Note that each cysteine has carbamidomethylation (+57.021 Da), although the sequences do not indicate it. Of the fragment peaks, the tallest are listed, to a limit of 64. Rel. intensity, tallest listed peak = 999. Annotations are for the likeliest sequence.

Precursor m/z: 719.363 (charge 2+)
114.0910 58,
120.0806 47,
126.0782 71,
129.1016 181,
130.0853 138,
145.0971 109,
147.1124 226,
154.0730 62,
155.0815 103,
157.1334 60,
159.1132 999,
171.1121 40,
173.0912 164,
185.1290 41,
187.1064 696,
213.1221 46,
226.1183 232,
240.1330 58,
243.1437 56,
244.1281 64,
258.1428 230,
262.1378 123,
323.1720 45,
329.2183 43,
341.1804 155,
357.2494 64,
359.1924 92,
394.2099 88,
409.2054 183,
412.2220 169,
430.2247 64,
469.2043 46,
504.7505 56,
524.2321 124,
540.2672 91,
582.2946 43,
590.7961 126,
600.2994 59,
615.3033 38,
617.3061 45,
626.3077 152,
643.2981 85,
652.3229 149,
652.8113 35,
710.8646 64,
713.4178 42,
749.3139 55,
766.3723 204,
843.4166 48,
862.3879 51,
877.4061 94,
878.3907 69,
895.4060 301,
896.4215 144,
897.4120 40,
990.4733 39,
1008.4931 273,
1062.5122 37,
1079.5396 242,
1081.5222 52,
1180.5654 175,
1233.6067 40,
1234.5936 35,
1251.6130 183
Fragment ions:
ion	m/z
a2	159.11
b2	187.11
y7	895.41
y8	1008.49
y9	1079.54
b3	258.14
y1	147.11
y6	766.37
y3	409.21
y11	1251.61
y1-H2O	129.10
y10	1180.57
b5-H2O	412.22
internal AT	173.09
b4-H2O	341.18
y11²⁺	626.31
y5	652.32
y1-NH3	130.09
y10²⁺	590.80
y4	524.23
y2	262.14
internal AT-CO	145.10
internal AT-H2O	155.08
y7-H2O	877.41
b4	359.19
y9²⁺	540.27
y7-NH3	878.39
y2-H2O	244.13
b5	430.22
internal AI-CO	157.13
b3-H2O	240.13
internal NK	243.14
y8²⁺	504.75
F immonium	120.08
y11-H2O²⁺	617.31
internal AI	185.13
internal VA	171.11
y11-H2O	1233.61
y8-H2O	990.47
y9-NH3	1062.51
y11-NH3	1234.59
Assignment: SVATAIENKDFDK
Posterior probability: 99%
PTMs: none
Chemical formula: C62H100N16O23
Theoretical neutral mass: 1436.7147 Da
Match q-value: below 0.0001
Taxon: Saccharomyces cerevisiae
Measured neutral mass: 1436.711 Da
Residues whose order the peaks leave open: S1-V2

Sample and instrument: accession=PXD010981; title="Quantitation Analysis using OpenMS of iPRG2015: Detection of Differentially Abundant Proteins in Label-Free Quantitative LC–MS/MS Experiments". The sample was prepared from Saccharomyces cerevisiae. The protein sample was treated with trypsin for digestion. Fragmentation was carried out by HCD, with Q Exactive as the instrument.